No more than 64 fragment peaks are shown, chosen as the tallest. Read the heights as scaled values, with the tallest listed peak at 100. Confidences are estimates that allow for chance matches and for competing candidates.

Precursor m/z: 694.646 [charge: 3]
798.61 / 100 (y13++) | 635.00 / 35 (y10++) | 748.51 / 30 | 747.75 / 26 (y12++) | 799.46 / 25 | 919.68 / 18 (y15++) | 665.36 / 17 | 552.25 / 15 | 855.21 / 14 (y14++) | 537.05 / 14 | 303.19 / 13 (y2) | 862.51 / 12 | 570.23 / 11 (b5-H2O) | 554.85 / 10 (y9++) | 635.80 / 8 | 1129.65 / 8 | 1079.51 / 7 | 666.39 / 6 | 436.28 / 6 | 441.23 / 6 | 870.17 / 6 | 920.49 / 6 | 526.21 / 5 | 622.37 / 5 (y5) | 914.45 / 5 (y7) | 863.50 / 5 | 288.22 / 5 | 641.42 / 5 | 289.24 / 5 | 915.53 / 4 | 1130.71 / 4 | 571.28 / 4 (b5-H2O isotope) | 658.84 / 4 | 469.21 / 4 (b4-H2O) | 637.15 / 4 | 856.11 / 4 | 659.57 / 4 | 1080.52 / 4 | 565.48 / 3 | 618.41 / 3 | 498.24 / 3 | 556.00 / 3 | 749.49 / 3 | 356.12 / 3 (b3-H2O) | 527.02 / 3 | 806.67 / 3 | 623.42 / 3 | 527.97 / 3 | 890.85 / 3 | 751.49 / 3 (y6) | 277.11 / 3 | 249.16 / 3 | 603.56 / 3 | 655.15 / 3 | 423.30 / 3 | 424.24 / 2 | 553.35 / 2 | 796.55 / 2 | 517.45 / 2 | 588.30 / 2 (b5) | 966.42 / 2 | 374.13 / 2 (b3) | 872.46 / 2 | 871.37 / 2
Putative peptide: EDEITILC(+57.02)GHYEGFDQR [99%]
Mods: carbamidomethylation on C8 | Molecular formula: C89H132N24O32S | Calculated mass: 2080.9160 Da | Bond coverage: 10 of 16 | Protein's organism: Mesomycoplasma hyopneumoniae | Precursor neutral mass: 2080.916 Da

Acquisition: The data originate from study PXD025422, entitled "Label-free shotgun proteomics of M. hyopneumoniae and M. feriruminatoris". The study's record names Mesomycoplasma hyopneumoniae 232 and Mycoplasma feriruminatoris. Washed cell pellets lysed in urea or SDS (FASP) buffer, reduced, alkylated, digested with Lys-C then trypsin, C18 desalted; nanoLC C18 120 min gradient on LTQ-Orbitrap Velos Pro, positive DDA top-20 CID. Sample conditions: strain: 232; material: cells; medium: Hayflick medium without glucose with 0.5% sodium pyruvate; time: 48 h growth. Proteins were subjected to digestion with trypsin. Instrument used: LTQ Orbitrap Velos. Fragmentation used: CID. MS2 resolution: low (0.5 m/z tolerance).